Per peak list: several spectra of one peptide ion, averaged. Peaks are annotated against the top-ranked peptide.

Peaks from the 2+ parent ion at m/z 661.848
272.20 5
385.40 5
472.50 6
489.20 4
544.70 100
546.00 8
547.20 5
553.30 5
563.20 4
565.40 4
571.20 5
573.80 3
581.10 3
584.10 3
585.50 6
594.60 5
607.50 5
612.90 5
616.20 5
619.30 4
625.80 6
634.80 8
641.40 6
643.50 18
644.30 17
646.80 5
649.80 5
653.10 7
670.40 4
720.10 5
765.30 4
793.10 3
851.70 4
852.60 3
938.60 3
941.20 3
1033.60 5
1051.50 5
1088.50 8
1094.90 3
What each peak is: 272.20 = y2; 385.40 = y3; 472.50 = y4; 585.50 = y5; 544.70 = y9++; 938.60 = b8; 1051.50 = b9; 1033.60 = b9-H2O; 653.10 = precursor-H2O++
Candidates: {"SFPYGWLSLPR": 0.99}
Molecular formula: C65H91N15O15
Calculated mass: 1321.6819 Da
Share of listed intensity explained: 45%
Source protein: Phosphatidylinositol 4-kinase lsb6 (lsb6, Q9UT42)
Protein positions: 426-436
Protein's organism: Schizosaccharomyces pombe
Residues whose order the peaks leave open: S1-F2, P3-W6, P10-R11

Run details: Sample from Schizosaccharomyces pombe. Fragmentation = CID. The fragment scans are low resolution (about ±0.5 m/z).